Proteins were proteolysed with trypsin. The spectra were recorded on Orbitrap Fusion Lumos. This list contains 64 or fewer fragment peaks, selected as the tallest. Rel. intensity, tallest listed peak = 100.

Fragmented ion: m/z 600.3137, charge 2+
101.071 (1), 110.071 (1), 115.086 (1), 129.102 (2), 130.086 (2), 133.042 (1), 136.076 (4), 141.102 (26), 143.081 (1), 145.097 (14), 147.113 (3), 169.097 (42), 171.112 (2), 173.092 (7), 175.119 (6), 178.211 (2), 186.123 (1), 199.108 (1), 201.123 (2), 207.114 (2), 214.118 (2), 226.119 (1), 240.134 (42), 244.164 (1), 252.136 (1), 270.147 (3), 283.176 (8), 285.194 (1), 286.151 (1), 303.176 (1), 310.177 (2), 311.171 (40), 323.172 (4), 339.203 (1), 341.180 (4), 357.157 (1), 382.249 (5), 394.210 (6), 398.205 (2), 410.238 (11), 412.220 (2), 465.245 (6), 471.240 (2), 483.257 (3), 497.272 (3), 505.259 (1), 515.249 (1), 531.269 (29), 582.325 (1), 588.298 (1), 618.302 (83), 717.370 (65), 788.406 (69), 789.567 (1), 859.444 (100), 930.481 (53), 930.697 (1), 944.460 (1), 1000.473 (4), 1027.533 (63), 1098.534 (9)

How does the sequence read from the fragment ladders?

Precursor record: m/z 600.3137 | charge 2+ | neutral mass 1198.613 Da.

From the C-terminus, the y series, with water plus one proton (19.018) as its origin:
y1 175.119: +156.101 = R
y2 303.176: +128.057 = Q
y4 531.269: +228.093 = perhaps D + L/I, or E + V, or M + P, or N + N (order unknown)
y5 618.302: +87.033 = S
y6 717.370: +99.068 = V
y7 788.406: +71.036 = A
y8 859.444: +71.038 = A
y9 930.481: +71.037 = A
y10 1027.533: +97.052 = P
Difference between MH+ and the last y ion: 172.09 = perhaps A + T (order unknown)

For the b series, read from the N-terminus and start from a proton (1.007):
b2 173.092: +172.085 = perhaps A + T (order unknown)
b3 270.147: +97.055 = P
b4 341.180: +71.033 = A
b5 412.220: +71.040 = A
b6 483.257: +71.037 = A
b7 582.325: +99.068 = V

Together the steps give [gap 172.085]PAAAVS[gap 228.093]QR, with each open stretch written as its mass.

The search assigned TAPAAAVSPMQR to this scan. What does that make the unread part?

The gap of 172.085 is TA, calculated 172.085.
The gap of 228.093 is PM, calculated 228.093.
Whole peptide: calculated 1198.613 Da, measured 1198.613.

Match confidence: 99%
Fragment ions:
imm(Q)	101.071
internal AA-CO	115.086
internal AP-CO	141.102
internal AA	143.081
a2	145.097
internal AP	169.097
internal AV	171.112
b2	173.092
y1	175.119
internal AAA	214.118
internal APA	240.134
b3-H2O	252.136
b3	270.147
y2-NH3	286.151
y2	303.176
internal APAA	311.171
b4-H2O	323.172
b4	341.180
internal PMQ	357.157
b5-H2O	394.210
internal PAAAV	410.238
b5	412.220
b6-H2O	465.245
b6	483.257
internal PAAAVS	497.272
y4	531.269
b7	582.325
y5	618.302
y6	717.370
y7	788.406
y8	859.444
y9	930.481
y10	1027.533